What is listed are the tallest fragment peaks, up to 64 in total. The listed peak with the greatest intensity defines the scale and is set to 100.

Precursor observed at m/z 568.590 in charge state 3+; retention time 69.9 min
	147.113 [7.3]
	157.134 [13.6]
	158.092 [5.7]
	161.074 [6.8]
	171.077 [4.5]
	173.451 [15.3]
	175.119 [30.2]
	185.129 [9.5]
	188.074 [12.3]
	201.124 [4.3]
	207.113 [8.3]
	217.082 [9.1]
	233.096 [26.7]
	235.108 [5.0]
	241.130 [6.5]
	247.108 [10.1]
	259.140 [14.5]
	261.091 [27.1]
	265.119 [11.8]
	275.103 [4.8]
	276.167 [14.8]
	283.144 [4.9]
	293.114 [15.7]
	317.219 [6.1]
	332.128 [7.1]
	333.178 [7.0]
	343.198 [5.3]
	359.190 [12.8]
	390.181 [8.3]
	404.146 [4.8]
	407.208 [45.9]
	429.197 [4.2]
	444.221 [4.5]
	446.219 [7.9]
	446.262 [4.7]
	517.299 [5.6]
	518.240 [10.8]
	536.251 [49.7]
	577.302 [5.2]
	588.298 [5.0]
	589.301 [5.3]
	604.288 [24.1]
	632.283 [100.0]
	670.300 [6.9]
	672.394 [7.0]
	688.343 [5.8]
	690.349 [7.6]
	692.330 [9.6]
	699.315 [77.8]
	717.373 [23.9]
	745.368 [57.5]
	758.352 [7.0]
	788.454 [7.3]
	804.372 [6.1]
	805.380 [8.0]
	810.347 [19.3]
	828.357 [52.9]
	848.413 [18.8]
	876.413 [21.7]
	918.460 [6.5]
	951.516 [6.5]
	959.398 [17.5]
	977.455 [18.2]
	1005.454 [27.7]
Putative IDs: {"GMTRGEIMEYEMTR": "99%"}
Mods: none | Theoretical neutral mass: 1702.7477 Da | Share of listed intensity explained: 72% | Bonds covered: 10 of 13 | Protein's organism: Fusobacterium nucleatum | Order not shown by the fragments: G1-M2, T3-R4, G5-E6
Peak assignments: 175.12 = y1, 276.17 = y2, 407.21 = y3, 536.25 = y4, 699.32 = y5, 828.36 = y6, 959.40 = y7, 758.35 = y12++, 446.22 = b4, 632.28 = b6, 745.37 = b7, 876.41 = b8, 1005.45 = b9, 158.09 = y1-NH3, 259.14 = y2-NH3, 390.18 = y3-NH3, 518.24 = y4-H2O, 810.35 = y6-H2O, 429.20 = b4-NH3, 161.07 = a2, 604.29 = a6, 717.37 = a7, 848.41 = a8, 977.46 = a9, 233.10 = internal-MT, 265.12 = internal-EY-CO, 275.10 = internal-EY-H2O, 293.11 = internal-EY, 444.22 = internal-TRGE
Likely interfering peptide: MEAIDEMVAK (2+, m/z 568.77): 147.11 = y1, 261.09 = b2, 317.22 = y3, 332.13 = b3, 577.30 = y5, 692.33 = y6

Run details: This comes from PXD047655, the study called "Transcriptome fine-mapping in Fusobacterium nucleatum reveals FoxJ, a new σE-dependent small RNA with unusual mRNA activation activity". The sample is from Fusobacterium nucleatum subsp. nucleatum ATCC 23726. Sample details: strain: ATCC 23726; material: cells; genome: NZ_CP028109.1. Protease used: trypsin. Recorded with HCD fragmentation (instrument: Orbitrap Fusion).